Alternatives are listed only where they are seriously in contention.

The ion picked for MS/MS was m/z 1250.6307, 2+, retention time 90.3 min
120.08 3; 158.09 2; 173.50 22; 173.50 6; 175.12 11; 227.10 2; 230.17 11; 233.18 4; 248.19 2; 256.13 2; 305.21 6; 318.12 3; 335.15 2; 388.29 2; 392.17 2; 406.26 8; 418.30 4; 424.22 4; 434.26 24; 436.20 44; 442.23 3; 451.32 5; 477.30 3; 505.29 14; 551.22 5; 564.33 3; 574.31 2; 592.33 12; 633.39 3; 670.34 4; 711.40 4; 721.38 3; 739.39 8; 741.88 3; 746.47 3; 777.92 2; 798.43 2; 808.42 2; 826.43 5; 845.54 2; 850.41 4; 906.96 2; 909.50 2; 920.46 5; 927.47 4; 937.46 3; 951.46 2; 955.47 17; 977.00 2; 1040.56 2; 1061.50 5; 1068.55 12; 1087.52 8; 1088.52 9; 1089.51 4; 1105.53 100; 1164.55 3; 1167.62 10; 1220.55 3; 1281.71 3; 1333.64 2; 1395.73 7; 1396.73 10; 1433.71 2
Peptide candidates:
- (+304.21)-EASFSELVLDPGTSVIDTC(+57.02)R, probability 99%
Elemental formula: C101[13C]7H175N25[15N]2O38S | Calculated monoisotopic mass: 2499.2488 Da | Error: -0.8 ppm | Bonds covered: 16 of 19 | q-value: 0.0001 | Species: Rattus norvegicus | Residues whose order the peaks leave open: P11-G12, S14-I16
Fragment matches: y1 (175.12), y2 (335.15), y3 (436.20), y4 (551.22), y7 (850.41), y8 (951.46), y10 (1105.53), y11 (1220.55), y12 (1333.64), b1 (434.26), b2 (505.29), b3 (592.33), b4 (739.39), b5 (826.43), b6 (955.47), b7 (1068.55), b8 (1167.62), b10 (1395.73), y1-NH3 (158.09), y2-NH3 (318.12), y10-H2O (1087.52), b3-H2O (574.31), b4-H2O (721.38), b5-H2O (808.42), b6-H2O (937.46), a1 (406.26), a2 (477.30), a3 (564.33), a4 (711.40), a5 (798.43), a6 (927.47), a7 (1040.56), int PGT (256.13), int PGTSV (442.23), imm F (120.08), whole tag (305.21), y10-H2O+i (1088.52), b10+i (1396.73)

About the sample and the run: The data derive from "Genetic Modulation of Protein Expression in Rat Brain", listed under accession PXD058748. Sampled organism(s): Rattus norvegicus. Sample conditions: material: whole brain. The protein sample was treated with trypsin for digestion. Tandem mass spectra were obtained on Orbitrap Fusion by means of HCD fragmentation.